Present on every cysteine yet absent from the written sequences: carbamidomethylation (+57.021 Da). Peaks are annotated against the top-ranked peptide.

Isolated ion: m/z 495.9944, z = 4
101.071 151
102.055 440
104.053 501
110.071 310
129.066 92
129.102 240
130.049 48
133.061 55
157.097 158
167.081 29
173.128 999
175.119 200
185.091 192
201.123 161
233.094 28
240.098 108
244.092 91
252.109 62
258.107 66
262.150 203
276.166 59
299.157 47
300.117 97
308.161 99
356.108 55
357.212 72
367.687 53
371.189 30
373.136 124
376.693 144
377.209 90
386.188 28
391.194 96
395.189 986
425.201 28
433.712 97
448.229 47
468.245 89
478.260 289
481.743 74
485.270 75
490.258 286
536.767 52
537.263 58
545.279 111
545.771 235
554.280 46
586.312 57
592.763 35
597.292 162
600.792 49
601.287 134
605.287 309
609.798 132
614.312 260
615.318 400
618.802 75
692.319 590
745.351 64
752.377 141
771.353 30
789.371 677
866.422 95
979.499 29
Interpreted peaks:
y1 +R	175.119
y2 +T	276.166
y3 +T	377.209
y4 +T	478.260
y5 +H	615.318
y5^2	308.161
y6 +H	752.377
y6^2	376.693
y7 +N	866.422
y7^2	433.712
y8 +L	979.499
y8^2	490.258
y9^2 +Q	554.280
y10^2 +E	618.802
b3 +KLD	357.212
b4 +Q	485.270
b5 +E	614.312
b6 +M	745.351
y5-H2O^2	299.157
y6-H2O^2	367.687
y7-NH3^2	425.201
y8-NH3^2	481.743
y9-H2O^2	545.279
y9-NH3^2	545.771
y10-H2O^2	609.798
b4-NH3	468.245
b5-NH3	597.292
internal-EQL	371.189
internal-DQE	373.136
imm. Q	101.071
imm. E	102.055
imm. M	104.053
imm. H	110.071
Likeliest peptide: KLDQEMEQLNHHTTTR
Confidence: 0.99
Formula: C81H133N27O29S
Share of listed intensity explained: 46%
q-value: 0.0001
Order taken from the database: K1-D3

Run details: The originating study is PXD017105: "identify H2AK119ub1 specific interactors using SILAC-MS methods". In terms of species, the sample is from Homo sapiens. Recorded for this sample: strain: HEK293T; material: nuclear extract pull-down; extract: mononucleosome pull-down, in-gel digest; bait: H2AK119ub1 mononucleosome and unmodified H2A mononucleosome mixed. enzyme=trypsin. The fragmentation method was HCD, and the measurements were made on Q Exactive.